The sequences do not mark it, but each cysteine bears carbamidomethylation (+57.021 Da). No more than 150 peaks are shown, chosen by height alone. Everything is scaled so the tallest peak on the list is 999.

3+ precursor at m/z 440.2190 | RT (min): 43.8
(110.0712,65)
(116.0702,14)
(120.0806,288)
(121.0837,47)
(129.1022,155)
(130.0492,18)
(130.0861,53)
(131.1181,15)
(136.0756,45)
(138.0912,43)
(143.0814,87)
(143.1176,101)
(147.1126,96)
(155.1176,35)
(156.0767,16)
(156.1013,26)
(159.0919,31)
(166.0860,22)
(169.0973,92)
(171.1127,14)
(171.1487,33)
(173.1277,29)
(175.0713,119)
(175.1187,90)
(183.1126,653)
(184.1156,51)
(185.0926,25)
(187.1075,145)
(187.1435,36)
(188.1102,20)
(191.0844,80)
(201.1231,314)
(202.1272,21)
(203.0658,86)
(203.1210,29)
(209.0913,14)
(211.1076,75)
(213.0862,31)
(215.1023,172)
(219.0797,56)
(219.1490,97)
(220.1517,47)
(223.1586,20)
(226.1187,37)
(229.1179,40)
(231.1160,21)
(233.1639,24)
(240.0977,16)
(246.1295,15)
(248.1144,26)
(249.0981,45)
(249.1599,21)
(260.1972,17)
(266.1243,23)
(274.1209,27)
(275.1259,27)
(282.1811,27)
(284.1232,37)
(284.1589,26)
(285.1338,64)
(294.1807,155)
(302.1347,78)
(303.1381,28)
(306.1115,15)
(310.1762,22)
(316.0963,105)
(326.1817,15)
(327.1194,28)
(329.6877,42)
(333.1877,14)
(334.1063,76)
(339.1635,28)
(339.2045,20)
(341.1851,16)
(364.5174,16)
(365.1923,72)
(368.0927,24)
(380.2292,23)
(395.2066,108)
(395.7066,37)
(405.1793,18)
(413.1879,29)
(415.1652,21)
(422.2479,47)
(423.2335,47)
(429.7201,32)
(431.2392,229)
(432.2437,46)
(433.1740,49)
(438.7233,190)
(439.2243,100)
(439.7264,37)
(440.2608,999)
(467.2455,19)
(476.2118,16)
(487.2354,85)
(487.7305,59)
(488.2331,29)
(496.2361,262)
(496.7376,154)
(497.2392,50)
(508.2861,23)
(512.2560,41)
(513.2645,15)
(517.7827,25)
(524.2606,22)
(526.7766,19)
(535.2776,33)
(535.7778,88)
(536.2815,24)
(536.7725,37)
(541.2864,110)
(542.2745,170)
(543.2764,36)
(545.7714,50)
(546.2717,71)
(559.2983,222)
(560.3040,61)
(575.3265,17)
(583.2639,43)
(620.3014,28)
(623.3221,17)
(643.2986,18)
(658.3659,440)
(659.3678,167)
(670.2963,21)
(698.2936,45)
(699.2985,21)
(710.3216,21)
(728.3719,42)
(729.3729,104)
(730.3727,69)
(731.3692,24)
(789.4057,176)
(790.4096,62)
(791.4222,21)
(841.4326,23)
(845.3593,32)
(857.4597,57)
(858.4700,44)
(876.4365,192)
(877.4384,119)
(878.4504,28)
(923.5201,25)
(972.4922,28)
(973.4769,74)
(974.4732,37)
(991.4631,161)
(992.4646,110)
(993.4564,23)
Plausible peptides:
1. EVVDSMVQHFK 99%
Mods: none
Molecular formula: C58H91N15O18S
Intensity explained: 53%
Bond coverage: 9 of 10
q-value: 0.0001
Protein match: Protein argonaute-3 (AGO3, Q9H9G7)
Residues: 65-75
Order taken from the database: E1-V2
Assignments:
- 147.11: y1
- 294.18: y2
- 431.24: y3
- 559.30: y4
- 658.37: y5
- 329.69: y5^2
- 789.41: y6
- 395.21: y6^2
- 876.44: y7
- 991.46: y8
- 496.24: y8^2
- 545.77: y9^2
- 229.12: b2
- 129.10: y1-H2O
- 130.09: y1-NH3
- 541.29: y4-H2O
- 542.27: y4-NH3
- 429.72: y7-H2O^2
- 487.24: y8-H2O^2
- 211.11: b2-H2O
- 310.18: b3-H2O
- 201.12: a2
- 175.07: int. DS-CO
- 187.11: int. VD-CO
- 191.08: int. SM-CO
- 203.07: int. DS
- 203.12: int. MV-CO
- 215.10: int. VD
- 219.08: int. SM
- 231.12: int. MV
- 266.12: int. QH
- 284.12: int. VDS-H2O
- 285.13: int. HF
- 302.13: int. VDS
- 316.10: int. DSM-H2O
- 334.11: int. DSM
- 365.19: int. VQH
- 433.17: int. VDSM
- 110.07: immonium H
- 120.08: immonium F
- 121.08: immonium F isotope
- 188.11: int. VD-CO isotope
- 202.13: a2 isotope
- 303.14: int. VDS isotope
- 395.71: y6^2 isotope
- 432.24: y3 isotope
- 496.74: y8^2 isotope
- 497.24: y8^2 2nd isotope
- 543.28: y4-NH3 isotope
- 560.30: y4 isotope
- 659.37: y5 isotope
- 790.41: y6 isotope
- 877.44: y7 isotope
- 992.46: y8 isotope

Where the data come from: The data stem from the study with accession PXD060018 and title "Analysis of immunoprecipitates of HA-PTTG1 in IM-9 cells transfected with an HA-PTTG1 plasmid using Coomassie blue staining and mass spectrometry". Material from Homo sapiens was analysed. Sample conditions: strain: IM-9; material: cells; genotype: overexpression of HA-PTTG1; treatment: anti-HA immunoprecipitation (bait HA-PTTG1); extract: anti-HA agarose immunoprecipitate, SDS-PAGE gel bands. Proteins were digested with trypsin. Acquisition details: instrument LTQ Orbitrap, fragmentation HCD.